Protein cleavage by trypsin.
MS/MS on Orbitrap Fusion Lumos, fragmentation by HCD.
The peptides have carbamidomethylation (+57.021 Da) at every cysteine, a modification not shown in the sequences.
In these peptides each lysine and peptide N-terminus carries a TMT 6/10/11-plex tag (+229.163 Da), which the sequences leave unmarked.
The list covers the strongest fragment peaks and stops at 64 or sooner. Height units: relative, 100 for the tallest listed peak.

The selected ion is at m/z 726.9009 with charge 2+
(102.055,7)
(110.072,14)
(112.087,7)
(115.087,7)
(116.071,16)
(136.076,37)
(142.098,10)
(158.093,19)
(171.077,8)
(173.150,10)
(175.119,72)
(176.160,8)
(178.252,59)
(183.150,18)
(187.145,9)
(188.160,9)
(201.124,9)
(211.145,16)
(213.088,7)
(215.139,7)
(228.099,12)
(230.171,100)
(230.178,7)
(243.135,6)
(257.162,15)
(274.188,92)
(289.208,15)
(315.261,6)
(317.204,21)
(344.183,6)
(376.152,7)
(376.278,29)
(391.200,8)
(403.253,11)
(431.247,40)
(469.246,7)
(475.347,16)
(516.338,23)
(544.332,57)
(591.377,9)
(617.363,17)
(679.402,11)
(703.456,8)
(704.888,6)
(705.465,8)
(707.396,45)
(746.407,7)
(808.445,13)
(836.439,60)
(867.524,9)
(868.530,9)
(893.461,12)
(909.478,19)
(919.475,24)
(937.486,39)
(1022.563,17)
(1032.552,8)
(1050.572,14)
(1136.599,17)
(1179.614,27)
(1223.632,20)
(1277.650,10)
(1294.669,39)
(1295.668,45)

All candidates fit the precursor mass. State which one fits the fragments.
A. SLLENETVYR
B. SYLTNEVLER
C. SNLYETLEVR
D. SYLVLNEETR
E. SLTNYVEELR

C, peptide SNLYETLEVR.

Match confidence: confident
Ion assignments: 102.055 -> imm E | 112.087 -> imm R-NH3 | 136.076 -> imm Y | 158.093 -> y(1)-NH3 | 175.119 -> y(1) | 187.145 -> internal TL-CO | 215.139 -> internal TL | 230.171 -> intact tag | 243.135 -> internal LE | 257.162 -> y(2)-NH3 | 274.188 -> y(2) | 289.208 -> a(1) | 317.204 -> b(1) | 344.183 -> internal ETL | 391.200 -> internal NLY | 403.253 -> a(2) | 431.247 -> b(2) | 516.338 -> a(3) | 544.332 -> b(3) | 617.363 -> y(5) | 679.402 -> a(4) | 707.396 -> b(4) | 746.407 -> y(6) | 808.445 -> a(5) | 836.439 -> b(5) | 909.478 -> y(7) | 919.475 -> b(6)-H2O | 937.486 -> b(6) | 1022.563 -> y(8) | 1032.552 -> b(7)-H2O | 1050.572 -> b(7) | 1136.599 -> y(9) | 1179.614 -> b(8)